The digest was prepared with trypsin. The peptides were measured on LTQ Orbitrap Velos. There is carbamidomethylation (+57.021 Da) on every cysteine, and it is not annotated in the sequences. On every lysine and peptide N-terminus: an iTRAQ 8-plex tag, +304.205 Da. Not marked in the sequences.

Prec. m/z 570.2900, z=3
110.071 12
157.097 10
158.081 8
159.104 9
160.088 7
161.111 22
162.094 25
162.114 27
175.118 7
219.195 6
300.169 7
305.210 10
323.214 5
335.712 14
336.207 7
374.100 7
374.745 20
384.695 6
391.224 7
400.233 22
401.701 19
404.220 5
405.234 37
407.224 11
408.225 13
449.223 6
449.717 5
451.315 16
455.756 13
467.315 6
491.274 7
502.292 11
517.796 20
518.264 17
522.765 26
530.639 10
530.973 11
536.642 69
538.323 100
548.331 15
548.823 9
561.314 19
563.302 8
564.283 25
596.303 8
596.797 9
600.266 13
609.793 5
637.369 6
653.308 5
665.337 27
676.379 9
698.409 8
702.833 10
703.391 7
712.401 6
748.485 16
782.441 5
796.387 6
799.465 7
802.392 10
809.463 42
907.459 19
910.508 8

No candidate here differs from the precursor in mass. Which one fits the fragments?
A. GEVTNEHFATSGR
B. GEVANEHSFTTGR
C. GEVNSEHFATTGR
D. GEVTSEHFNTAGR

D, that is, GEVTSEHFNTAGR. A count of matched b and y ions gives 4 for A, 3 for B, 3 for C and 11 for D.

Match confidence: 0.98
Assigned peaks:
175.118  y1
404.220  y4
518.264  y5
665.337  y6
802.392  y7
401.701  y7^2
609.793  y11^2
491.274  b2
907.459  b6
522.765  b7^2
596.303  b8^2
653.308  b9^2
564.283  parent-H2O^3
110.071  imm. H
305.210  tag ion